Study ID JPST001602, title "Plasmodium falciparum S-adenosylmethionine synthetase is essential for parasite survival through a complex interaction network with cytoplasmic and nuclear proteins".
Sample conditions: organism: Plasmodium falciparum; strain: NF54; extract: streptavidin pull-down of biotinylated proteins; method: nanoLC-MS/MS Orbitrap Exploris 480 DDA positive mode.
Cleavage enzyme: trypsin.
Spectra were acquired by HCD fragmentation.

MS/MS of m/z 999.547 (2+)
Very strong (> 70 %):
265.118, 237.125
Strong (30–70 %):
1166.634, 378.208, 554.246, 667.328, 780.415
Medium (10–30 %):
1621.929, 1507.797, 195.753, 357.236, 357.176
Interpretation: TYILNNLTTLALIDEYK, probability 90%
Chemical formula: C92H148N20O29 | Theoretical neutral mass: 1997.0721 Da | Backbone bonds with an ion: 7 of 16
Ions assigned: 237.125 a2, 265.118 b2, 378.208 b3, 554.246 y4, 667.328 y5, 780.415 y6, 1166.634 y10, 1507.797 y13